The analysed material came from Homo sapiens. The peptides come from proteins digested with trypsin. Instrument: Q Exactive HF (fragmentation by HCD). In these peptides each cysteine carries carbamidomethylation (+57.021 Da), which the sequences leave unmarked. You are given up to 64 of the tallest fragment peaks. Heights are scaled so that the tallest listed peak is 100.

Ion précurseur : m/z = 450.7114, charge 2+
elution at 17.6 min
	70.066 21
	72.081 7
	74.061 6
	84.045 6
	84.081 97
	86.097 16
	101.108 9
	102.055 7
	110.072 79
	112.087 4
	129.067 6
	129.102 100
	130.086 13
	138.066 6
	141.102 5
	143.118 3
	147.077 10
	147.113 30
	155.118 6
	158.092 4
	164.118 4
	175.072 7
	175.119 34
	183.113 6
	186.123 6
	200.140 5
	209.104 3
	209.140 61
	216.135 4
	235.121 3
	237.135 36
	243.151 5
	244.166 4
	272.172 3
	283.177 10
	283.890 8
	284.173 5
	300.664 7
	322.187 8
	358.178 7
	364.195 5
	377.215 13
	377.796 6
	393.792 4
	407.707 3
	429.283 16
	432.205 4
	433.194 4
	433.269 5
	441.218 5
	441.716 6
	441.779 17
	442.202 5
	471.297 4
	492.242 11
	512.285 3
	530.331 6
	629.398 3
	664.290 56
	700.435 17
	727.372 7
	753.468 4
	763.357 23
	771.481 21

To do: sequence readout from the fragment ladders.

Precursor (2+) at m/z 450.7114: neutral mass 899.408 Da.

y ladder, read from the C-terminal end, beginning with water plus a proton (19.018):
y1 175.119: +156.101 = R
y3 377.215: +202.096 = possibly A + M, or T + T
y4 492.242: +115.027 = D
y6 664.290: +172.048 = possibly D + G
y7 763.357: +99.067 = V
Intact peptide (MH+) less the final y ion: 137.06 = H

These singly charged ions give only part of the sequence: HV[172.048 Da]D[202.096 Da]R.

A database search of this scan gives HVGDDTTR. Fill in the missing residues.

172.048: GD, 172.048 by calculation
202.096: TT, 202.095 by calculation
Calculated mass 899.410 Da; observed 899.408 Da.

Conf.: almost certain, 99%
Matched peaks:
110.072	imm(H)
209.140	a2
664.290	y6
237.135	b2
175.119	y1
763.357	y7
377.215	y3
492.242	y4
72.081	imm(V)
74.061	imm(T)
442.202	prec-NH3^2+
158.092	y1-NH3
112.087	imm(R-NH3)